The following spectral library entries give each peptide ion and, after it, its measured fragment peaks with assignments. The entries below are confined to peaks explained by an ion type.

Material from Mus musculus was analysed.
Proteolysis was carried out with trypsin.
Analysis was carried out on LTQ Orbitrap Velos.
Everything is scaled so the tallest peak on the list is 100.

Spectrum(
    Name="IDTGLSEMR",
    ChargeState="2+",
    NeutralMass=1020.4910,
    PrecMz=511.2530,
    msms={86.096: (100.0, "imm L/I"), 88.040: (3.6, "imm D"), 102.055: (2.6, "imm E"), 112.088: (3.0, "imm R-NH3"), 158.092: (6.1, "y(1)-NH3"), 175.119: (20.2, "y(1)"), 201.123: (17.2, "a(2)"), 229.118: (15.3, "b(2)"), 289.133: (5.5, "y(2)-NH3"), 306.159: (18.0, "y(2)"), 369.176: (2.0, "b(4)-H2O"), 435.198: (4.8, "y(3)"), 522.235: (16.4, "y(4)"), 635.321: (5.1, "y(5)"), 692.341: (9.1, "y(6)"), 793.386: (11.5, "y(7)"), 890.410: (2.6, "y(8)-H2O"), 908.414: (5.9, "y(8)")}
)
Estimated probability: 99%

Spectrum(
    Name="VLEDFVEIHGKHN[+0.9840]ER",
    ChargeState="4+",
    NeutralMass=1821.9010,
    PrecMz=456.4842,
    msms={175.118: (59.7, "y(1)"), 213.159: (10.6, "b(2)"), 304.161: (100.0, "y(2)"), 323.184: (11.6, "internal HGK"), 362.176: (13.1, "y(6)-H2O++"), 419.188: (27.5, "y(3)"), 439.224: (12.5, "b(4)-H2O"), 439.716: (28.3, "y(7)++"), 556.250: (13.4, "y(4)"), 684.350: (13.6, "y(5)"), 741.368: (32.7, "y(6)"), 878.430: (15.3, "y(7)")}
)
Estimated probability: 99%